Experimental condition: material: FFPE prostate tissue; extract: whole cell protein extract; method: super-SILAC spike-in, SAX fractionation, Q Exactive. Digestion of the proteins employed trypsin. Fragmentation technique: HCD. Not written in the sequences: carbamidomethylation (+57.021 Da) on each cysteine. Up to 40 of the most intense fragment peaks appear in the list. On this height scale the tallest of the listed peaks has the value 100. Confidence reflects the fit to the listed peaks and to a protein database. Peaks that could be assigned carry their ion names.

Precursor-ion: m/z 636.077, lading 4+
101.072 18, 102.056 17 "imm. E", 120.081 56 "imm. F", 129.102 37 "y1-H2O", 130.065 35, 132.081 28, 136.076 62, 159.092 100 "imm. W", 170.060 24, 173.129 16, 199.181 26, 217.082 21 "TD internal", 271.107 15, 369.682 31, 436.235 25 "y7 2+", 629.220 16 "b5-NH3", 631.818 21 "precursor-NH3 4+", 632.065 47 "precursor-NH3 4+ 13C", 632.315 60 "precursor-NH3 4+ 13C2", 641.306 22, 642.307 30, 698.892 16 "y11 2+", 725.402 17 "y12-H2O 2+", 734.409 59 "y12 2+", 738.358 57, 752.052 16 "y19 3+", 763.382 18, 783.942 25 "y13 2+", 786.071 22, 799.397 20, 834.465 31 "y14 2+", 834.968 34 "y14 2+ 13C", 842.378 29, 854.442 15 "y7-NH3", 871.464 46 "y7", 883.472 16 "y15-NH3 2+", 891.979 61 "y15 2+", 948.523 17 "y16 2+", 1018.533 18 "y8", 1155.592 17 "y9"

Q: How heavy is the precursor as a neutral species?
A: 2540.279 Da. Working: subtract the proton mass 1.00728 from the m/z, then multiply by 4.

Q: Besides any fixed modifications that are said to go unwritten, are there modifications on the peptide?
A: No, nothing to report.

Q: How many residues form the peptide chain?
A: Residues: 21.

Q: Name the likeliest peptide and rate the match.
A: WTDENIDTVALKHFPNIDREK
Match probability: 99%

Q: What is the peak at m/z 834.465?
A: The ion at m/z 834.465 is y14 2+, corresponding to the last 14 residues (TVALKHFPNIDREK), charge 2+.

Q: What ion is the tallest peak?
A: Assignment for m/z 159.092: imm. W, i.e. the immonium ion of tryptophan.

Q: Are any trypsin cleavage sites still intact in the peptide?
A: Missed after K12 and R19; count 2.

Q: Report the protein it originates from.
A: Cytoplasmic dynein 1 heavy chain 1 (DYNC1H1, Q14204), residues 2845 to 2865.